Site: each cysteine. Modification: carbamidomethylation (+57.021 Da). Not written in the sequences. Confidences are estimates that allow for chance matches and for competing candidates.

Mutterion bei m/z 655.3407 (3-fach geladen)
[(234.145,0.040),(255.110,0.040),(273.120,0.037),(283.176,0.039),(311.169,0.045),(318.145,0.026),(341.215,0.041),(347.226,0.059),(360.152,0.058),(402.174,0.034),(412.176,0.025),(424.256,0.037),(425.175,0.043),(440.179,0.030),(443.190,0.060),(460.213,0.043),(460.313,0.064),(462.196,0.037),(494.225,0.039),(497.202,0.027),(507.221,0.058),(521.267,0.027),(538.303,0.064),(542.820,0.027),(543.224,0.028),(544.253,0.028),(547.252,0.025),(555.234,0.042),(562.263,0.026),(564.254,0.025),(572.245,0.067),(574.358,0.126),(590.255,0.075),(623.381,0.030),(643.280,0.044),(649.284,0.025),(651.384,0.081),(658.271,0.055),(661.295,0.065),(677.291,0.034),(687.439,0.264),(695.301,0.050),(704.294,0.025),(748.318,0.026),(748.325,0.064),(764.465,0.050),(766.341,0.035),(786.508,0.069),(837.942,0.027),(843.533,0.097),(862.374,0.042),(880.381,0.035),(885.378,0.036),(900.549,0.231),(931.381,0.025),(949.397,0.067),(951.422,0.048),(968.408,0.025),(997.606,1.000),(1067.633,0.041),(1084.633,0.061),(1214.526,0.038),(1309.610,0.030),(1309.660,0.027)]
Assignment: GGSASTFASNSPGGVINLISK
Confidence in the match: 0.50
Also possible: GGSASTFASNSPGGVINLLSK 0.50
Observed mass: 1963.000 Da
Matched peaks for the first candidate: 234.145 is y2 | 255.110 is b4-18 | 273.120 is b4 | 311.169 is internal-PGGV | 347.226 is y3 | 360.152 is b5 | 424.256 is internal-PGGVI | 443.190 is b6-18 | 460.313 is y4 | 542.820 is y11^2 | 574.358 is y5 | 590.255 is b7-18 | 661.295 is b8-18 | 687.439 is y6 | 748.325 is b9-18 | 766.341 is b9 | 786.508 is y7 | 837.942 is y17-17^2 | 843.533 is y8 | 862.374 is b10-18 | 880.381 is b10 | 900.549 is y9 | 949.397 is b11-18 | 997.606 is y10 | 1084.633 is y11

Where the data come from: Sample source (organism): Caulobacter vibrioides NA1000. Conditions of this sample: strain: NA1000; material: whole cells. Digestion protease: trypsin. Spectrometer: timsTOF Pro.